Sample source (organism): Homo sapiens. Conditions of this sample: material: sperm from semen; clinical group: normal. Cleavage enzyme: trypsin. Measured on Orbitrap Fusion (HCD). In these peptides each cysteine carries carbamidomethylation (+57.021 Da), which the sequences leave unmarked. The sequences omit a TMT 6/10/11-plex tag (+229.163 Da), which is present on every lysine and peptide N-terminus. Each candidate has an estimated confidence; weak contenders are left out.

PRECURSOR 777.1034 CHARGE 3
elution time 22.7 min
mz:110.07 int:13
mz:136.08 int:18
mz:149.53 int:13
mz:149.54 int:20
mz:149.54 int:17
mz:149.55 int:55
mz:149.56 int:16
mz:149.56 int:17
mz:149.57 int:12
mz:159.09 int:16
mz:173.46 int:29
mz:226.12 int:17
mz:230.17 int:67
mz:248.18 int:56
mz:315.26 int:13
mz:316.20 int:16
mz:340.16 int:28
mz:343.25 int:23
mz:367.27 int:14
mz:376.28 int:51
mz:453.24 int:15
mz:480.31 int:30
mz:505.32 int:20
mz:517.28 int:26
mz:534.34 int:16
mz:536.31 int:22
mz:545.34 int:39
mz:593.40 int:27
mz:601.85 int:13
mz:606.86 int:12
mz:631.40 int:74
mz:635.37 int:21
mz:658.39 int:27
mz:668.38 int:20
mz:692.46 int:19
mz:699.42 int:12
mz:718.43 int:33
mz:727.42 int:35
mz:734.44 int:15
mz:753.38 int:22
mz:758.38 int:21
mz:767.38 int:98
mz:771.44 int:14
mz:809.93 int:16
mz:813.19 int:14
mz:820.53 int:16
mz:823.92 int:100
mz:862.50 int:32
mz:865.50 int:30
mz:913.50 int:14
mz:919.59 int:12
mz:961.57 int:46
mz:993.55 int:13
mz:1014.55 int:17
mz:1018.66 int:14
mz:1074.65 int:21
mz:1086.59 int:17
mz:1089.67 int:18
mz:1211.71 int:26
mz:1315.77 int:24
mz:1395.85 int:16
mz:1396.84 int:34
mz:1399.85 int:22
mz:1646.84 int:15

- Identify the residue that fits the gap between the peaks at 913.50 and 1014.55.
  That is a gap of 101.05, so it matches threonine (T) (residue mass 101.05).

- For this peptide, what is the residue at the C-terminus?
  Lysine (K)

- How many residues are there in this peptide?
  A total of 15 residues.

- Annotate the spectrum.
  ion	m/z
intact tag	230.17
y1	376.28
y6^2	545.34
b5	727.42
y8^2	658.39
b3	517.28
y8	1315.77
y6	1089.67
b7	1014.55
imm W	159.09
b6	913.50
y2^2	367.27
precursor-17^3	771.44
a5	699.42

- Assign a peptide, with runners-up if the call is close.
  GTEPLWTPEPGSDKK, 98%
Probable second peptide in the scan: LHIVQVVCK (2+), giving b2 480.31, y2 536.31, b3 593.40, y3 635.37, b4 692.46, y4 734.44, b5 820.53, y5 862.50, b6 919.59, y6 961.57, b7 1018.66, y7 1074.65, y8 1211.71